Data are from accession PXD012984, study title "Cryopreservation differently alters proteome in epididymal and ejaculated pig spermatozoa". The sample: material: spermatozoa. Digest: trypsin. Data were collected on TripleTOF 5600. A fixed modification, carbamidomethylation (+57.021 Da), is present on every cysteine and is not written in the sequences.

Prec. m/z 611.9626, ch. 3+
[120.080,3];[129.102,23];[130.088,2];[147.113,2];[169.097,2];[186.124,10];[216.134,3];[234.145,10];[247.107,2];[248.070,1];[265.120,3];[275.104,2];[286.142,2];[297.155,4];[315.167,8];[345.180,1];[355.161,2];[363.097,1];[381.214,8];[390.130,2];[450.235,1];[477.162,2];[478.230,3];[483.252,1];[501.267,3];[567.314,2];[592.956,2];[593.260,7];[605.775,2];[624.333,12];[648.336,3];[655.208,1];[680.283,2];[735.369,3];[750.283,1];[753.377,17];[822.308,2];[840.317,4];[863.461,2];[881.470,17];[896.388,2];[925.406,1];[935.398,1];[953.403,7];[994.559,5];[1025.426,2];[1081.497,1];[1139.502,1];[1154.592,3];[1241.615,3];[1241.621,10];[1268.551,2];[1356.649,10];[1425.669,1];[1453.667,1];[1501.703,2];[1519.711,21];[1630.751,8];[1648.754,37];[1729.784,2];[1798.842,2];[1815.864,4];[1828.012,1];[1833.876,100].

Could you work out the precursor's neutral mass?
(m/z − 1.00728) × 3 = 1832.866 Da.

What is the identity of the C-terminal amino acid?
Lysine (K)

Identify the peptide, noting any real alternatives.
GKEYDSCIKEGSVFSK (99%)

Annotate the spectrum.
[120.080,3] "imm(F)";[129.102,23] "y1-H2O";[130.088,2] "y1-NH3";[147.113,2] "y1";[169.097,2] "b2-NH3";[186.124,10] "b2";[216.134,3] "y2-H2O";[234.145,10] "y2";[247.107,2] "?";[248.070,1] "int SC";[265.120,3] "?";[275.104,2] "?";[286.142,2] "?";[297.155,4] "b3-H2O";[315.167,8] "b3";[345.180,1] "?";[355.161,2] "?";[363.097,1] "int DSC";[381.214,8] "y3";[390.130,2] "?";[450.235,1] "a4";[477.162,2] "?";[478.230,3] "b4";[483.252,1] "?";[501.267,3] "?";[567.314,2] "y5";[592.956,2] "y15+++";[593.260,7] "b5";[605.775,2] "b10++";[624.333,12] "y6";[648.336,3] "?";[655.208,1] "?";[680.283,2] "b6";[735.369,3] "y7-H2O";[750.283,1] "?";[753.377,17] "y7";[822.308,2] "b7-H2O";[840.317,4] "b7";[863.461,2] "y8-H2O";[881.470,17] "y8";[896.388,2] "?";[925.406,1] "a8";[935.398,1] "b8-H2O";[953.403,7] "b8";[994.559,5] "y9";[1025.426,2] "?";[1081.497,1] "b9";[1139.502,1] "?";[1154.592,3] "y10";[1241.615,3] "?";[1241.621,10] "y11";[1268.551,2] "?";[1356.649,10] "y12";[1425.669,1] "a13";[1453.667,1] "b13";[1501.703,2] "y13-H2O";[1519.711,21] "y13";[1630.751,8] "y14-H2O";[1648.754,37] "y14";[1729.784,2] "?";[1798.842,2] "?";[1815.864,4] "?";[1828.012,1] "?";[1833.876,100] "parent".